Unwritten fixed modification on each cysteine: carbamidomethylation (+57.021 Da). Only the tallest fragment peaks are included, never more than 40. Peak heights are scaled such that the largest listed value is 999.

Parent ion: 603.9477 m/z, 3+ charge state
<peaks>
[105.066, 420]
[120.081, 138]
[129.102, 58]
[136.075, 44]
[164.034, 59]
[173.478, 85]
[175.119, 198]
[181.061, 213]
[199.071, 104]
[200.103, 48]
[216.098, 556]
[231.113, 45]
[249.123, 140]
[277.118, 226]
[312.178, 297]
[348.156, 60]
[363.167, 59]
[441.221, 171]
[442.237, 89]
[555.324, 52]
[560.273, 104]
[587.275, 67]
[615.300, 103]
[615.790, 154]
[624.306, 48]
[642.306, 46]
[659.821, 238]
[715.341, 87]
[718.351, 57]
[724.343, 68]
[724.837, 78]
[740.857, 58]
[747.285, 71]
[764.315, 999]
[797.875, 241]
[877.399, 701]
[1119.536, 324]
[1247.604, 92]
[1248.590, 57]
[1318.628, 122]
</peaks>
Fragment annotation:
175.12: y1
312.18: y2
441.22: y3
764.32: y5
877.40: y6
1119.54: y7
560.27: y7²⁺
1247.60: y8
624.31: y8²⁺
1318.63: y9
659.82: y9²⁺
724.34: y10²⁺
797.88: y11²⁺
216.10: b2
363.17: b3
747.29: y5-NH3
615.30: y8-H2O²⁺
615.79: y8-NH3²⁺
715.34: y10-H2O²⁺
199.07: b2-NH3
200.10: internal AQ
249.12: internal FE-CO
277.12: internal FE
348.16: internal FEA
555.32: internal AQK[GG]I
120.08: immonium F
136.08: immonium Y
Candidates, best first:
#1 SQFEAQK[GG]ICYEHR [99%]
Molecular formula: C77H116N24O25S
Share of listed intensity explained: 80%
Bond coverage: 10 of 12
Neutral mass: 1808.821 Da
Order not fixed by the main ion series: S1-Q2, C9-Y10

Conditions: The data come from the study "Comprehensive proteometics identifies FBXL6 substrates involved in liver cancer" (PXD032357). Sample source (organism): Mus musculus. Proteins were digested with trypsin. Instrument and fragmentation method: Orbitrap Fusion, HCD.